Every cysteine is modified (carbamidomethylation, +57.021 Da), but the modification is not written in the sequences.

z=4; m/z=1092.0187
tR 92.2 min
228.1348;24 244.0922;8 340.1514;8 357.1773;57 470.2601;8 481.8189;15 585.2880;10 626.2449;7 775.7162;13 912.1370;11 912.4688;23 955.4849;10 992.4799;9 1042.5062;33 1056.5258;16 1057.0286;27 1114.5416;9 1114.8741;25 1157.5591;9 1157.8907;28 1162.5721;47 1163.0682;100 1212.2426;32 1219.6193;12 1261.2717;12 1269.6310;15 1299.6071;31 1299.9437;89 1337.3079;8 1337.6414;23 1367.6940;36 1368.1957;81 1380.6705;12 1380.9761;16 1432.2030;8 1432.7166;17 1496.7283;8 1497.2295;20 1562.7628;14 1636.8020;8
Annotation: 228.1348 = b2, 340.1514 = b3-NH3, 357.1773 = b3, 470.2601 = b4, 585.2880 = b5, 912.1370 = y23 3+, 912.4688 = y23 3+ M+1, 955.4849 = y7-NH3, 992.4799 = y16 2+, 1056.5258 = y17 2+, 1057.0286 = y17 2+ M+1, 1114.5416 = y28 3+, 1114.8741 = y28 3+ M+1, 1157.5591 = y29 3+, 1157.8907 = y29 3+ M+1, 1162.5721 = y19 2+, 1163.0682 = y19 2+ M+1, 1269.6310 = y21 2+, 1367.6940 = y23 2+, 1368.1957 = y23 2+ M+1, 1432.2030 = y24 2+, 1432.7166 = y24 2+ M+1, 1496.7283 = y25 2+, 1497.2295 = y25 2+ M+1
Candidates, best first:
1. LNEIDFYEAFMEEPVTIPDKPNSEEEIVNFVEEHRR | 0.90
PTMs: none
Formula: C194H290N48O65S
Calculated mass: 4364.0583 Da
Mass error: -2.9 ppm
Explained intensity: 64%
Bonds covered: 13 of 35
Neutral mass: 4364.046 Da

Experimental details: The sample originates from Homo sapiens. Protease for the digest: trypsin. Precursors were fragmented using HCD.